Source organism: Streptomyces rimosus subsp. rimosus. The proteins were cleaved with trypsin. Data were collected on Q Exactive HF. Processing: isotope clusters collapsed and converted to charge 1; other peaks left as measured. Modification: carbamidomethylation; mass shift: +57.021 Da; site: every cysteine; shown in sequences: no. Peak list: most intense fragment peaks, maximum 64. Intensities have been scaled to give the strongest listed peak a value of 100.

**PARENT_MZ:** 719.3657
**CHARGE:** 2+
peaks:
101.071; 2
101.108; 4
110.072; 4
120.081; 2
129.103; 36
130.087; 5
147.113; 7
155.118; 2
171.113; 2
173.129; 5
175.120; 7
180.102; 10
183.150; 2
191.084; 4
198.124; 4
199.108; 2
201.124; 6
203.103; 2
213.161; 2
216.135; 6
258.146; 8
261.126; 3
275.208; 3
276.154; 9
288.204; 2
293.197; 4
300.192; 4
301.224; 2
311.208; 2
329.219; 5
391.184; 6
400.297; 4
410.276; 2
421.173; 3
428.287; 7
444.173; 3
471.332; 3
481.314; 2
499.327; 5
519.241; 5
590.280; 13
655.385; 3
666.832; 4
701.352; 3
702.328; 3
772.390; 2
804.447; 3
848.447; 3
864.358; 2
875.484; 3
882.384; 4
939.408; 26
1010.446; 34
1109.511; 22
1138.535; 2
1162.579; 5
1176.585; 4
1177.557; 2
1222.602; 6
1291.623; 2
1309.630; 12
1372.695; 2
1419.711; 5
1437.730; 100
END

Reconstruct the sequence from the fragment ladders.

Converting the precursor at m/z 719.3657 (2+) to neutral mass gives 1436.717 Da.

From the C-terminus, the y series, with water plus one proton (19.018) as its origin:
y1 147.113: +128.095 = K
y2 276.154: +129.041 = E
y3 391.184: +115.030 = D
y4 519.241: +128.057 = Q
y5 590.280: +71.039 = A
y7 882.384: +292.104 = maybe E + Y; order not shown
y8 939.408: +57.024 = G
y9 1010.446: +71.038 = A
y10 1109.511: +99.065 = V
y11 1222.602: +113.091 = L/I
y12 1309.630: +87.028 = S
Interval from the last y ion to the full peptide (MH+): 128.09 = K

b series | from N-terminus | start H+ (1.007):
b2 216.135: +215.128 = maybe K + S; order not shown
b3 329.219: +113.084 = L/I
b4 428.287: +99.068 = V
b5 499.327: +71.040 = A
b? 848.447: +349.120 = an unresolved gap
b? 1162.579: +314.132 = maybe Q + W; order not shown
b? 1291.623: +129.044 = E
How far from the last b ion to MH+ minus water? 128.09 = K

Partial sequence: KSLVAG<gap 292.104>AQDEK. L = Leu or Ile.

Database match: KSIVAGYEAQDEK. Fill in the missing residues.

292.104: YE, 292.106 by calculation
The whole peptide comes to 1436.715 Da, against 1436.717 measured.

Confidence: 0.99
Assigned peaks: 101.07 Imm-Q; 101.11 a1; 129.10 y1-H2O; 130.09 y1-NH3; 147.11 y1; 171.11 int. VA; 173.13 int. SI-CO; 198.12 b2-H2O; 199.11 b2-NH3; 201.12 int. SI; 213.16 int. IV; 216.14 b2; 258.15 y2-H2O; 276.15 y2; 300.19 int. SIV; 301.22 a3; 311.21 b3-H2O; 329.22 b3; 391.18 y3; 410.28 b4-H2O; 421.17 int. AGYE; 428.29 b4; 444.17 int. EAQD; 471.33 a5; 481.31 b5-H2O; 499.33 b5; 519.24 y4; 590.28 y5; 848.45 b8; 882.38 y7; 939.41 y8; 1010.45 y9; 1109.51 y10; 1162.58 b11; 1222.60 y11; 1291.62 b12; 1309.63 y12; 1437.73 parent